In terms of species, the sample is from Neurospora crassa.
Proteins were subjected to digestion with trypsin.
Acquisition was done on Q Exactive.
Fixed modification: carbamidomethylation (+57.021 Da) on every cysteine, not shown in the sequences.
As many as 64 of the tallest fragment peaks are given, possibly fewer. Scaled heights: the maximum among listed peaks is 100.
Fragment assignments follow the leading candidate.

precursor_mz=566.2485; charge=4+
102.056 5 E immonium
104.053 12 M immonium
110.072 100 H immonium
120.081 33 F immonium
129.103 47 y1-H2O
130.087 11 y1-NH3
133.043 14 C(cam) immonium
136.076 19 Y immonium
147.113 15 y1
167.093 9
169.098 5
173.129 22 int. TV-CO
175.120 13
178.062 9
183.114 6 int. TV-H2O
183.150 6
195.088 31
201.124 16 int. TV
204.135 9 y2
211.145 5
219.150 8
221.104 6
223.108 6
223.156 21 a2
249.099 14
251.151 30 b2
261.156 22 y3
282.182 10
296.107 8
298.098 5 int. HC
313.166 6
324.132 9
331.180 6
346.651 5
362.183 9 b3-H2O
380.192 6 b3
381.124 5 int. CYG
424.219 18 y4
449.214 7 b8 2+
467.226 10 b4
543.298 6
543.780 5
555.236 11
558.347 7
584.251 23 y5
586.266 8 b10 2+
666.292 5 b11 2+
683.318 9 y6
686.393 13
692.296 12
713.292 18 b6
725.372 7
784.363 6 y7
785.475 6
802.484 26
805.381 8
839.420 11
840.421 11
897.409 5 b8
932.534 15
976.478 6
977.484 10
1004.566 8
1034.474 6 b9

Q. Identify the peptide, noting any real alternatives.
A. HLESMDIAHHCFTVCYGGK - 0.90

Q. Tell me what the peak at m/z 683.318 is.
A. m/z 683.318 represents y6, namely the last 6 residues (VCYGGK), charge 1+.

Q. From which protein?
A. S-adenosyl-L-methionine-dependent methyltransferase (NCU04910, Q7S3V7), residues 100 to 118.

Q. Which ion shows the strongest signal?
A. That's H immonium at m/z 110.072, in other words the immonium ion of histidine.

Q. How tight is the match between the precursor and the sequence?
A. Since the calculated m/z is 566.2527, the error works out to -7.4 ppm.